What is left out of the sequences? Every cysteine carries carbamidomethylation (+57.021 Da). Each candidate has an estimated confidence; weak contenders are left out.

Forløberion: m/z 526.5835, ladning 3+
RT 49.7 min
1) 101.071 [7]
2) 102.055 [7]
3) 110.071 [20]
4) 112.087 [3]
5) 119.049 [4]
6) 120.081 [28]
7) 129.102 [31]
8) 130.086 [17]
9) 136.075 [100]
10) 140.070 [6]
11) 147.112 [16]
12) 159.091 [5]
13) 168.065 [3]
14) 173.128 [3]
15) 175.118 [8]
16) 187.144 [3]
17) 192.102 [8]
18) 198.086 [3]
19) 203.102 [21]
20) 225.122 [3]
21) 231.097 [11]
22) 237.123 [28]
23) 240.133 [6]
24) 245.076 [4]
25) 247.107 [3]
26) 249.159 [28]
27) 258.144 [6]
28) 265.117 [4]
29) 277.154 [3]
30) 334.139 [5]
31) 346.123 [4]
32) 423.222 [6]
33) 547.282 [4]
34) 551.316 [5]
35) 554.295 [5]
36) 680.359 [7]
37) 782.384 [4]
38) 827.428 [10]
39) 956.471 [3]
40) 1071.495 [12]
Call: LYTEDEFEKFEK (near certain)
PTMs: none; Molecular formula: C73H104N14O25; Intensity explained: 78%; Backbone bonds with an ion: 8 of 11; Protein match: ATP-dependent RNA helicase DHX33 (Dhx33, Q80VY9); Residues: 408-419
Explained peaks: [(102.055, "E immonium"), (120.081, "F immonium"), (129.102, "y1-H2O"), (130.086, "y1-NH3"), (136.075, "Y immonium"), (147.112, "y1"), (203.102, "internal TE-CO"), (231.097, "internal TE"), (237.123, "internal YT-CO"), (245.076, "internal ED"), (247.107, "internal YT-H2O"), (249.159, "a2"), (258.144, "y2-H2O"), (265.117, "internal YT"), (277.154, "b2"), (346.123, "internal TED"), (423.222, "y3"), (551.316, "y4"), (680.359, "y5"), (827.428, "y6"), (956.471, "y7"), (1071.495, "y8")]

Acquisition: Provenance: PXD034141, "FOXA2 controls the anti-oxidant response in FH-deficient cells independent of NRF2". organism=Mus musculus. Conditions of this sample: strain: Fh1-/- clone 1 cell line; material: cells; genotype: Fh1 knockout; time: 48 hours culture; extract: RIME immunoprecipitation, on-bead tryptic digest. Protein digestion was performed with trypsin. Data were collected with HCD fragmentation on Q Exactive HF.